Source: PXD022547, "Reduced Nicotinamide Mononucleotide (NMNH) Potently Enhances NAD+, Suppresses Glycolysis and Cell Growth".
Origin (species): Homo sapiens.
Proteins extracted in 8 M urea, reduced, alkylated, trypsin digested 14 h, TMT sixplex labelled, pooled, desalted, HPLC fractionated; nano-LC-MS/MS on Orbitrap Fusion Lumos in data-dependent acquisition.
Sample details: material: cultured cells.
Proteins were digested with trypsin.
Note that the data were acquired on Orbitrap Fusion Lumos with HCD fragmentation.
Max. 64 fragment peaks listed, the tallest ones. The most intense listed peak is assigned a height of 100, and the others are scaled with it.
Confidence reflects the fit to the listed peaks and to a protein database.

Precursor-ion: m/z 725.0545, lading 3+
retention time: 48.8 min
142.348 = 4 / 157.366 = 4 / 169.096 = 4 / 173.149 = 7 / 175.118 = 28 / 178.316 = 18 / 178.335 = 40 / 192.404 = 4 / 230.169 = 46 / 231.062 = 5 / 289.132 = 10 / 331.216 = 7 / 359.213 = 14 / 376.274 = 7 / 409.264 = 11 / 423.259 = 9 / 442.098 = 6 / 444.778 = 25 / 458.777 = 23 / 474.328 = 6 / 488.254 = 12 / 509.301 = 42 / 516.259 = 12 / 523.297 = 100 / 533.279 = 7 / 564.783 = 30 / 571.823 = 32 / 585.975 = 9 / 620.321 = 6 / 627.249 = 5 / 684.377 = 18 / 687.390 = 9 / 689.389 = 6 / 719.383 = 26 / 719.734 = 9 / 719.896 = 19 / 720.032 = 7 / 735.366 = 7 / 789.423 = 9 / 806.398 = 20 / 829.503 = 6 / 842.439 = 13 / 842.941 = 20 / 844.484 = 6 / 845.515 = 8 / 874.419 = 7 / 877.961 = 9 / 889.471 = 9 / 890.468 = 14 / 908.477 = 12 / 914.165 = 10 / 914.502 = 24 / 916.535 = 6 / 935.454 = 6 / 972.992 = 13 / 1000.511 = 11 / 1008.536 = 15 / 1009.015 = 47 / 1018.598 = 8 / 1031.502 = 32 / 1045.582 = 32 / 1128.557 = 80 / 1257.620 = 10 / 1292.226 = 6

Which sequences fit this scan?
[TMT6plex]-EEK[TMT6plex]AEPPQAMNALMR, confident

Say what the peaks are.
  175.12 y1
  230.17 intact tag
  289.13 y2-NH3
  331.22 a1
  359.21 b1
  423.26 b3^2
  458.78 b4^2
  488.25 b2
  516.26 y9^2
  523.30 b5^2
  564.78 y10^2
  571.82 b6^2
  684.38 b8^2
  719.38 prec-NH3^3
  719.90 b9^2
  735.37 y6
  806.40 y7
  842.44 b11^2
  842.94 b11^2 13C
  845.52 b3
  877.96 b12^2
  916.54 b4
  1031.50 y9
  1045.58 b5
  1128.56 y10
  1257.62 y11

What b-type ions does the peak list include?
b1, b2, b3, b4, b5, b6, b8, b9, b11 and b12.

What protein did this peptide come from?
Interleukin enhancer-binding factor 3 (ILF3, Q12906), residues 394 to 408.

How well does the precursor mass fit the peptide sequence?
The theoretical value, m/z 725.0552, yields a relative error of -0.9 ppm.

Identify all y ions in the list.
y1, y6, y7, y9, y10 and y11.